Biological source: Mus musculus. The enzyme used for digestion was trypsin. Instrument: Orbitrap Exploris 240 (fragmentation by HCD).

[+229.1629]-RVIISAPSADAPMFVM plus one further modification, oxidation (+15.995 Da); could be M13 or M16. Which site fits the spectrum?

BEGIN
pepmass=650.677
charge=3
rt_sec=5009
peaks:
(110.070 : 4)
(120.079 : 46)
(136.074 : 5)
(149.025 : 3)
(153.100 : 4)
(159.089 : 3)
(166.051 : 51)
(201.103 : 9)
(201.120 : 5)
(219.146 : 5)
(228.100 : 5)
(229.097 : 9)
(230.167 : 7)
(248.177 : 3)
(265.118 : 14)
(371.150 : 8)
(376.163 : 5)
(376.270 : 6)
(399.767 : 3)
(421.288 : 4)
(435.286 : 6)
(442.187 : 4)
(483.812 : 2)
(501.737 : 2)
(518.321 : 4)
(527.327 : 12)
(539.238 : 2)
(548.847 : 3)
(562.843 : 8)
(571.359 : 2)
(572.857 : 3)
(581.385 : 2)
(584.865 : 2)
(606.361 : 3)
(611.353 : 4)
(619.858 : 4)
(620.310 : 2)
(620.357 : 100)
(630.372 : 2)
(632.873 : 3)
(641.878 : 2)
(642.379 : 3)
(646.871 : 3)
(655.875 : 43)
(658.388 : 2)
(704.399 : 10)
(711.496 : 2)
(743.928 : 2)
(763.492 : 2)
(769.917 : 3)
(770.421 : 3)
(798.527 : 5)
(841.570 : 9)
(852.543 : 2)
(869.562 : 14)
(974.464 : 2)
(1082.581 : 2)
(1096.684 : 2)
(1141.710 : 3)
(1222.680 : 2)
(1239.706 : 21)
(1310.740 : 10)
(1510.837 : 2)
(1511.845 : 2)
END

The modification must be on M16, not on M13, to fit y1 at 166.051, y2 at 265.118 and b13++ at 769.917. The site is M16, and the peptide is written [+229.1629]-RVIISAPSADAPMFVM[+15.9949].

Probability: 99%
Fragment matches: {"166.051": "y1", "265.118": "y2", "711.496": "b4", "798.527": "b5", "399.767": "b5++", "869.562": "b6", "435.286": "b6++", "483.812": "b7++", "527.327": "b8++", "562.843": "b9++", "1239.706": "b10", "620.357": "b10++", "1310.740": "b11", "655.875": "b11++", "704.399": "b12++", "769.917": "b13++", "201.120": "y2-CH4SO", "581.385": "b3-NH3", "852.543": "b6-NH3", "518.321": "b8-H2O++", "1222.680": "b10-NH3", "611.353": "b10-H2O++", "646.871": "b11-H2O++", "841.570": "a6", "201.103": "int. PM-CO", "229.097": "int. PM", "371.150": "int. PSAD", "376.163": "int. PMF", "442.187": "int. PSADA", "539.238": "int. PSADAP", "120.079": "immonium F", "230.167": "tag ion", "770.421": "b13++ iso1"}